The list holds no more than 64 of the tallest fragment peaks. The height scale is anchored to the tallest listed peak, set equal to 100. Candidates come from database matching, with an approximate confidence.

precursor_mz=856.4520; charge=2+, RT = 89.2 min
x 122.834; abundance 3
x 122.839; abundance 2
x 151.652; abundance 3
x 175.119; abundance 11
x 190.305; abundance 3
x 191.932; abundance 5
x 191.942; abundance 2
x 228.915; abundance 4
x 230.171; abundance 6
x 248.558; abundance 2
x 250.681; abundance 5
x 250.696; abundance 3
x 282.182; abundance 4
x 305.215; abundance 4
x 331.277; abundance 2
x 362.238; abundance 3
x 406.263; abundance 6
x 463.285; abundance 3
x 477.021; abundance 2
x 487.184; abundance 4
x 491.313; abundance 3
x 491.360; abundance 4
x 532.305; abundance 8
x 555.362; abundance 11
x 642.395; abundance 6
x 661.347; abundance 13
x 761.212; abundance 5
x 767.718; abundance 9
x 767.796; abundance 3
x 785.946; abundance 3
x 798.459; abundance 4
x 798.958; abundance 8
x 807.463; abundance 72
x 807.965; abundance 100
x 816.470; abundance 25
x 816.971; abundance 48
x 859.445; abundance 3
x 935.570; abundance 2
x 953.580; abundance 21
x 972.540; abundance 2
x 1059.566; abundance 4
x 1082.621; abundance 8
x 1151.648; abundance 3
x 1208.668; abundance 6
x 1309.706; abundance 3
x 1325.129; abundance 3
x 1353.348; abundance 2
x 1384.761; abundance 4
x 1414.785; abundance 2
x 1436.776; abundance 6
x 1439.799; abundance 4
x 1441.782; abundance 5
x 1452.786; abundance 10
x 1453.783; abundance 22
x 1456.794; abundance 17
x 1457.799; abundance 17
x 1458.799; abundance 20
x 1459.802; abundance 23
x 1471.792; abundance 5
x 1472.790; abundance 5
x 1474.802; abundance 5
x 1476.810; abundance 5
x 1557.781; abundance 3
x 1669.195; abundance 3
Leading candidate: (+304.21)-TGS(+79.97)EPTLSPALVR
ID confidence: high
Molecular formula: C65[13C]7H124N17[15N]2O26P; Theoretical neutral mass: 1710.8878 Da; Precursor mass error: +1.0 ppm; Source protein: Breast cancer anti-estrogen resistance protein 3 homolog (Bcar3, Q9QZK2); Organism: Mus musculus; Observed mass: 1710.889 Da
Assignments:
175.119: y1
282.182: internal PAL
305.215: intact tag
406.263: b1
463.285: b2
532.305: b3-H3PO4
555.362: y5
642.395: y6
661.347: b4-H3PO4
807.463: precursor-H3PO4++
807.965: precursor-H3PO4++ isotope
859.445: b6-H3PO4
935.570: y9-H2O
953.580: y9
972.540: b7-H3PO4
1059.566: b8-H3PO4
1082.621: y10
1151.648: y11-H3PO4
1208.668: y12-H3PO4
1439.799: b12-H3PO4

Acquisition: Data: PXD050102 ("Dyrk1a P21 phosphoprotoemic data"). Source organism: Mus musculus. The peptides come from proteins digested with trypsin. Instrument: Orbitrap Fusion (fragmentation by HCD).